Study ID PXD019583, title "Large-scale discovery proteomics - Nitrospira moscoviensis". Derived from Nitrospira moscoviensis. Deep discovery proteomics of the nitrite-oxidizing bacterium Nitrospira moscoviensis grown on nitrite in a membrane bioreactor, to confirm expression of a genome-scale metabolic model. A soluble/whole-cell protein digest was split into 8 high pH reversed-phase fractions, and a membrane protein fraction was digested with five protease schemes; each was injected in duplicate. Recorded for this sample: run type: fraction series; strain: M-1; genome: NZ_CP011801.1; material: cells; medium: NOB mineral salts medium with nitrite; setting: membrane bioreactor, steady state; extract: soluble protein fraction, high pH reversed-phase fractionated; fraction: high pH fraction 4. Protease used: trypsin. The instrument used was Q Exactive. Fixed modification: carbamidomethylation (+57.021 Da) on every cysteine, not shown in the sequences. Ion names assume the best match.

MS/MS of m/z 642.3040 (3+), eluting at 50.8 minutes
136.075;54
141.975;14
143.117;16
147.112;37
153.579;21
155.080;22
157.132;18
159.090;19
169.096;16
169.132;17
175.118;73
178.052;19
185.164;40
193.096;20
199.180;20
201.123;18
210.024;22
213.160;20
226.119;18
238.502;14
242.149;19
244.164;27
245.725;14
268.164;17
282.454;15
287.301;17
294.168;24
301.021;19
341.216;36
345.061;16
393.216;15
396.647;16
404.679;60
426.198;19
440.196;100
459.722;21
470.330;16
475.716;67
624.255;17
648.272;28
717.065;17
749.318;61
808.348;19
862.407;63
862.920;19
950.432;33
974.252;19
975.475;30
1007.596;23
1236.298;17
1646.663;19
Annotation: 175.12 [y1], 648.27 [y5], 749.32 [y6], 862.41 [y7], 975.48 [y8], 294.17 [b2], 808.35 [b6], 404.68 [b6 2+], 440.20 [b7 2+], 950.43 [b8], 475.72 [b8 2+], 226.12 [int PQ], 159.09 [imm. W]
ID: HRPQCEAAILTGDWDR
Est. probability: 0.99
Molecular formula: C81H125N27O26S | Mass error: -5.6 ppm | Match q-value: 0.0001 | Observed mass: 1923.890 Da